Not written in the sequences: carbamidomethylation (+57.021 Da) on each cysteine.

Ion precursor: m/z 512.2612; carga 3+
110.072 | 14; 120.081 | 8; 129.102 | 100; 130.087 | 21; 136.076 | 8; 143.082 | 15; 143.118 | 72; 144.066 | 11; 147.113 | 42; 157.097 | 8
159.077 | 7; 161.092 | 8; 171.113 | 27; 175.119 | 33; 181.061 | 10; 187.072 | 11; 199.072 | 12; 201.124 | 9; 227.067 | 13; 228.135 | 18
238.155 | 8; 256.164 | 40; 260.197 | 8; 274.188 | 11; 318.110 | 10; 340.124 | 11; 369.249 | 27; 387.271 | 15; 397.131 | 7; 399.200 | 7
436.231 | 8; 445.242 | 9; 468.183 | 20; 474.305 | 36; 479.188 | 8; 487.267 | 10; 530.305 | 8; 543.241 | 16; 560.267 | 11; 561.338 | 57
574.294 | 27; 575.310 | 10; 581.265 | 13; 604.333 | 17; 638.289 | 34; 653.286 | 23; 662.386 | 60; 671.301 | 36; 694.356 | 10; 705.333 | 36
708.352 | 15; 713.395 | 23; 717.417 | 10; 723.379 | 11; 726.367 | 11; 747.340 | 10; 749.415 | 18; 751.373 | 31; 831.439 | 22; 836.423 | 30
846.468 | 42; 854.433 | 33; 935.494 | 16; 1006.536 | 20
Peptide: EDSTKQPSTSSLVR, probability 99%
Modified residues: none
Chemical formula: C62H107N19O26
Theoretical neutral mass: 1533.7635 Da
Share of listed intensity explained: 27%
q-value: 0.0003
Precursor neutral mass: 1533.762 Da
Fragment assignments: 175.119 y1; 227.067 b2-H2O; 274.188 y2; 387.271 y3; 445.242 int STKQ; 474.305 y4; 543.241 b5-H2O; 561.338 y5; 662.386 y6; 671.301 b6-H2O; 694.356 y13-H2O^2+; 749.415 y7; 846.468 y8

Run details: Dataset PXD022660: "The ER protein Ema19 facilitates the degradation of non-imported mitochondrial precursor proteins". The study covers Chlamydomonas reinhardtii and Saccharomyces cerevisiae. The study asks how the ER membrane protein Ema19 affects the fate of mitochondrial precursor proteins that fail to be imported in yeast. Recorded for this sample: material: cell lysate; medium: full medium with 2% glucose; extract: GFP-Trap co-immunoprecipitation, on-bead tryptic digest. Protein digestion was performed with trypsin. Tandem mass spectra were obtained on Q Exactive HF. Note that fragments of known charge are reported as if singly charged.